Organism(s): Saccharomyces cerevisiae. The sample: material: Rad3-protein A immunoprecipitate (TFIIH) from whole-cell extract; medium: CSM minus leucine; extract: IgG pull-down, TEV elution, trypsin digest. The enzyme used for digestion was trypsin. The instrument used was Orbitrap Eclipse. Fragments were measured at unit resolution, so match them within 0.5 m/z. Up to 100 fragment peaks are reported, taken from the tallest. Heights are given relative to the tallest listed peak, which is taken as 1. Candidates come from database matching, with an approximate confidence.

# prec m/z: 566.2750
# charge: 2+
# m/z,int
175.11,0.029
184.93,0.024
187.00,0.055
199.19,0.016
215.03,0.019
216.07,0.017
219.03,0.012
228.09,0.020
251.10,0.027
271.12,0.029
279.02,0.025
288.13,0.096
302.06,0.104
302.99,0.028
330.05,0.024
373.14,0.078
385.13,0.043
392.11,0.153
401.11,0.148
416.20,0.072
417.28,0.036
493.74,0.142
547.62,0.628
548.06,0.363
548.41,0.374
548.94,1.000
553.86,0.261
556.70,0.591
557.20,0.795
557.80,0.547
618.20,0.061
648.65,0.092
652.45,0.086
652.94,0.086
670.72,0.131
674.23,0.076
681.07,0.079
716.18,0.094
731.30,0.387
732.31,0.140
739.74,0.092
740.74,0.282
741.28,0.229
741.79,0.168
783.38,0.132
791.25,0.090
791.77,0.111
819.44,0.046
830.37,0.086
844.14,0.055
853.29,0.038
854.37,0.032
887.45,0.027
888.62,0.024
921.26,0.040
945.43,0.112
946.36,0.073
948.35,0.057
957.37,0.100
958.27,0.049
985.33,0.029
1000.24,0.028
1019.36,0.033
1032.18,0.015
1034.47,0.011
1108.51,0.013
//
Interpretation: DADVEWQLR
Assignment confidence: 98%
Modifications: none
Monoisotopic mass: 1130.5356 Da
Error: -0.2 ppm
Intensity explained: 28%
Bond coverage: 6 of 8
Residues the ladder does not order: D1-A2, E5-W6
Peak identities: y1 175.11, y2 288.13, y3 416.20, y5 731.30, y6 830.37, y7 945.43, b2 187.00, b3 302.06, b4 401.11, b6 716.18, b7 844.14, b8 957.37, y2-NH3 271.12, a4 373.14, prec-H2O^2 557.20, y5+i 732.31, y7+i 946.36, b8+i 958.27